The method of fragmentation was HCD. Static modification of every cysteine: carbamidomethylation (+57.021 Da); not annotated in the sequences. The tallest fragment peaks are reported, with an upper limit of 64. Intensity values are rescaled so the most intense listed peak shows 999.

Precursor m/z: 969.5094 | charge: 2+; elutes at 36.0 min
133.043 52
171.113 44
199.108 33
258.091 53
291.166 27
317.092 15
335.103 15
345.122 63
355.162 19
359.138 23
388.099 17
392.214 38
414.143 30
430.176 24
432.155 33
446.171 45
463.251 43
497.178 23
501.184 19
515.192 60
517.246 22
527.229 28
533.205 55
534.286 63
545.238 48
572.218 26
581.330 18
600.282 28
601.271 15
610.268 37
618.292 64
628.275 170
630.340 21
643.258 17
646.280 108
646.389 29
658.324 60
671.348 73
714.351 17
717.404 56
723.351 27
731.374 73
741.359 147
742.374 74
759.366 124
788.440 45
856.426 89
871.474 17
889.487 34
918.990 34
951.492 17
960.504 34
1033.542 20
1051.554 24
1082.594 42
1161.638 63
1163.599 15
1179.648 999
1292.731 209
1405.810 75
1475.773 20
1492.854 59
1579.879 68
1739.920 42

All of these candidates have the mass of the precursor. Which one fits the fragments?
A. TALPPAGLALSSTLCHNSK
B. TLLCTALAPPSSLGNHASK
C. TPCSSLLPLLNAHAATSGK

The answer is C, TPCSSLLPLLNAHAATSGK.

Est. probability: 99%
Identified fragments: {"291.166": "y3", "392.214": "y4", "463.251": "y5", "534.286": "y6", "671.348": "y7", "742.374": "y8", "1179.648": "y12", "1292.731": "y13", "1405.810": "y14", "1492.854": "y15", "1579.879": "y16", "1739.920": "y17", "918.990": "y18++", "199.108": "b2", "359.138": "b3", "446.171": "b4", "533.205": "b5", "646.280": "b6", "759.366": "b7", "856.426": "b8", "1082.594": "b10", "1475.773": "b14", "1161.638": "y12-H2O", "581.330": "y12-H2O++", "515.192": "b5-H2O", "628.275": "b6-H2O", "741.359": "b7-H2O", "951.492": "b9-H2O", "171.113": "a2", "618.292": "a6", "731.374": "a7", "960.504": "precursor-H2O++", "258.091": "internal PC", "317.092": "internal CSS-H2O", "335.103": "internal CSS", "345.122": "internal PCS", "432.155": "internal PCSS", "545.238": "internal PCSSL", "658.324": "internal PCSSLL", "133.043": "C(cam) immonium"}